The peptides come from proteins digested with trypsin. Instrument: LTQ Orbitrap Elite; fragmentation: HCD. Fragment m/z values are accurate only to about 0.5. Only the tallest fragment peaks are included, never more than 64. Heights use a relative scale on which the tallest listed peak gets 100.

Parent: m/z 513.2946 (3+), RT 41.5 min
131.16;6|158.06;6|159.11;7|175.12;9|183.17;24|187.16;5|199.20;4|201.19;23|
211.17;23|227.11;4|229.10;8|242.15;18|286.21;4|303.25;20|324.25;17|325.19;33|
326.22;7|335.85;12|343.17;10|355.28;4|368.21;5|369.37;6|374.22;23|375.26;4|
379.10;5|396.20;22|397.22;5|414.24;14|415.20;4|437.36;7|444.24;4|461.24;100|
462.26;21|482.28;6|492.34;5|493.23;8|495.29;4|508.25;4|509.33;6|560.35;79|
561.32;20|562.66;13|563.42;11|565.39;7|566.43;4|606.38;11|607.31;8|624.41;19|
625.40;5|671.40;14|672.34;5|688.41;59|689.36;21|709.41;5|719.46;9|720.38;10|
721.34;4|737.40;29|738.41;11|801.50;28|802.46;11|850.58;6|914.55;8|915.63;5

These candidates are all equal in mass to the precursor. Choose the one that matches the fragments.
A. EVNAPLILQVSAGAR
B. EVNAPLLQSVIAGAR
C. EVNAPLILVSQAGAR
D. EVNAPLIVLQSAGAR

Best fit: A

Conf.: confident, 99%
Labelled peaks: 175.12 = y1 | 201.19 = a2 | 211.17 = b2-18 | 229.10 = b2 | 286.21 = y3-17 | 303.25 = y3 | 325.19 = b3-18 | 335.85 = y7-18^2 | 343.17 = b3 | 369.37 = b7^2 | 374.22 = y4 | 375.26 = y4 iso1 | 396.20 = b4-18 | 414.24 = b4 | 415.20 = b4 iso1 | 444.24 = y5-17 | 461.24 = y5 | 462.26 = y5 iso1 | 493.23 = b5-18 | 560.35 = y6 | 561.32 = y6 iso1 | 606.38 = b6-18 | 624.41 = b6 | 625.40 = b6 iso1 | 671.40 = y7-17 | 672.34 = y7-17 iso1 | 688.41 = y7 | 689.36 = y7 iso1 | 719.46 = b7-18 | 720.38 = b7-17 | 721.34 = b7-17 iso1 | 737.40 = b7 | 738.41 = b7 iso1 | 801.50 = y8 | 802.46 = y8 iso1 | 850.58 = b8 | 914.55 = y9 | 915.63 = y9 iso1